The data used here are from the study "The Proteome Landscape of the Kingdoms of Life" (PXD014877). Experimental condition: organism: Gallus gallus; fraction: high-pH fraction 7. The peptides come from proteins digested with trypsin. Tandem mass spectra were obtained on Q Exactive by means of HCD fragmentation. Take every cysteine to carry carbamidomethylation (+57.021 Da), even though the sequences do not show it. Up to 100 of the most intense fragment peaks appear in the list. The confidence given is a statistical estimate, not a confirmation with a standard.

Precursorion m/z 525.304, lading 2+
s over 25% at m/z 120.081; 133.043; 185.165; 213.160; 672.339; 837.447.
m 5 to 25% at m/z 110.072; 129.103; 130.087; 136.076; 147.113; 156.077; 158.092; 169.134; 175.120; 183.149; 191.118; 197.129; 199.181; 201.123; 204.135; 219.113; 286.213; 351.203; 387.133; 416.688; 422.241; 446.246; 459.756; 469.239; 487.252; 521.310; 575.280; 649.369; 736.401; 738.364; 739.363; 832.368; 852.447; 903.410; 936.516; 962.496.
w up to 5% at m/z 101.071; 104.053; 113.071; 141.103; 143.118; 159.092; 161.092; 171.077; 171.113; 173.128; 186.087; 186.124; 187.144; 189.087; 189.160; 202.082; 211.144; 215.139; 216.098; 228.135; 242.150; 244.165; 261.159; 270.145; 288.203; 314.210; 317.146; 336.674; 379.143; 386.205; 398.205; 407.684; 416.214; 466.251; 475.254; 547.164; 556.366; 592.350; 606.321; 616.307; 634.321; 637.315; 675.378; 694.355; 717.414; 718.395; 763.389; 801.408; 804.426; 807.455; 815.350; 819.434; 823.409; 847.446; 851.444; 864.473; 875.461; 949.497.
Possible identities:
1. IVTSGAVAFGK, likely, 70%
2. LVTSGAVAFGK, long shot, 30%
Precursor neutral mass: 1048.593 Da
Ion assignments, assuming the first:
- 147.11: y1
- 204.14: y2
- 351.20: y3
- 422.24: y4
- 521.31: y5
- 261.16: y5^2
- 592.35: y6
- 649.37: y7
- 736.40: y8
- 837.45: y9
- 936.52: y10
- 213.16: b2
- 314.21: b3
- 129.10: y1-18
- 130.09: y1-17
- 186.12: y2-18
- 718.40: y8-18
- 819.43: y9-18
- 459.76: y10-18^2
- 185.17: a2
- 286.21: a3
- 143.12: int. AV-28
- 161.09: int. TS-28
- 171.08: int. TS-18
- 171.11: int. AV
- 173.13: int. VT-28
- 189.09: int. TS
- 191.12: int. AF-28
- 201.12: int. VT
- 216.10: int. SGA
- 219.11: int. AF
- 228.14: int. GAV
- 242.15: int. AVA
- 317.15: int. TSGA
- 120.08: F immonium